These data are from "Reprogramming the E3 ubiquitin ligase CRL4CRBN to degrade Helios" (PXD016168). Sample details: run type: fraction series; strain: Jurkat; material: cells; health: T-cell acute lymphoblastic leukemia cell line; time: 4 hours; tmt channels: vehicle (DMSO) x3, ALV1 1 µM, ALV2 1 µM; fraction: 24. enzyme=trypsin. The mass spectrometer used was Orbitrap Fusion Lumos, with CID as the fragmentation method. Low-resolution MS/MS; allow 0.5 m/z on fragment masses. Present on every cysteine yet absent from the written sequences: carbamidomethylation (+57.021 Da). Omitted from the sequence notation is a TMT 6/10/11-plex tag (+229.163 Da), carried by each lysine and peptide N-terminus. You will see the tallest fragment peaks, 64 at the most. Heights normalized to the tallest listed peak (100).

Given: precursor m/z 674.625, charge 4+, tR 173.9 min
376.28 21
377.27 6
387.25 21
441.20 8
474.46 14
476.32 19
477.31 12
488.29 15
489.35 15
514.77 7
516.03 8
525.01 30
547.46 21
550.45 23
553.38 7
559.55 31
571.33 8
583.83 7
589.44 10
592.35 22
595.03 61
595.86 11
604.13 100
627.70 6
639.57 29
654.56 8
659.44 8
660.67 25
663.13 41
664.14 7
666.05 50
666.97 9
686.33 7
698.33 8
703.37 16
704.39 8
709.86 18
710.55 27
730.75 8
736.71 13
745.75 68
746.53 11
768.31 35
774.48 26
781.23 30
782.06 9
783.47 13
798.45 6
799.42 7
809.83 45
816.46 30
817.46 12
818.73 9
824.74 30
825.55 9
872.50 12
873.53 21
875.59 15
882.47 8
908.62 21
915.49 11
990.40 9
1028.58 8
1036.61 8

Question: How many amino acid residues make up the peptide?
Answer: The peptide has 21 residues.

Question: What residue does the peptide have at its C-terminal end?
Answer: Lysine, i.e. K.

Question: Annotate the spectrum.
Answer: 376.28 [y1] | 377.27 [y1 isotope] | 525.01 [b7(2+)] | 583.83 [y15(3+)] | 604.13 [y3 or b9(2+)] | 627.70 [y16(3+)] | 639.57 [b10(2+)] | 709.86 [y11(2+)] | 745.75 [y12(2+)] | 781.23 [y13(2+)] | 798.45 [b5-H2O] | 799.42 [b5-NH3] | 816.46 [b5] | 817.46 [b5 isotope] | 824.74 [y14(2+)] | 990.40 [b17(2+)]

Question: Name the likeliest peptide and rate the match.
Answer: ESELQMTSAASPHPGLLLDLK [99%]

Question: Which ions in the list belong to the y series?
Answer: y1, y11, y12, y13, y14, y15 and y16.

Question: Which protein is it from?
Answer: Zinc finger protein 106 (ZNF106, Q9H2Y7), residues 651 to 671.

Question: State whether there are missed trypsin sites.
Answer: Zero.

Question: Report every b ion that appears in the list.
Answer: b5, b7, b10 and b17.